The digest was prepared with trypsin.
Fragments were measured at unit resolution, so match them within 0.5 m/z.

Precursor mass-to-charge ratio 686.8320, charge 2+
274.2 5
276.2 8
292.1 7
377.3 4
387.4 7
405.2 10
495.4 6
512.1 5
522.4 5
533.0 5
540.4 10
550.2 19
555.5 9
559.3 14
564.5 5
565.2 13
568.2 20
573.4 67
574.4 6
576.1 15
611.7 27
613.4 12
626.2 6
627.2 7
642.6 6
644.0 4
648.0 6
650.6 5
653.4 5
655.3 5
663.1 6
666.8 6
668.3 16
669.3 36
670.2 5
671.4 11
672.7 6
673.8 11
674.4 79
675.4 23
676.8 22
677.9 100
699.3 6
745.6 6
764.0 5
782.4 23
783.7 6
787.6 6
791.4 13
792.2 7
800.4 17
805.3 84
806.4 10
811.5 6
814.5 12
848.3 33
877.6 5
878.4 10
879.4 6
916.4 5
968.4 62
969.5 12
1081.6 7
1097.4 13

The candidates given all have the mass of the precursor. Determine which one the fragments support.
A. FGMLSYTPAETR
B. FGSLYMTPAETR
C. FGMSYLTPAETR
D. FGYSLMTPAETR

The answer is FGSLYMTPAETR, option B.

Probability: 99%
Assignments: 274.2 b3-H2O; 276.2 y2; 292.1 b3; 377.3 a4; 405.2 y3 or b4; 540.4 a5; 550.2 b5-H2O; 568.2 b5; 573.4 y5; 574.4 y5 isotope; 613.4 y11++; 674.4 y6; 675.4 y6 isotope; 677.9 p-H2O++; 699.3 b6; 782.4 b7-H2O; 800.4 b7; 805.3 y7; 806.4 y7 isotope; 968.4 y8; 969.5 y8 isotope; 1081.6 y9; 1097.4 b10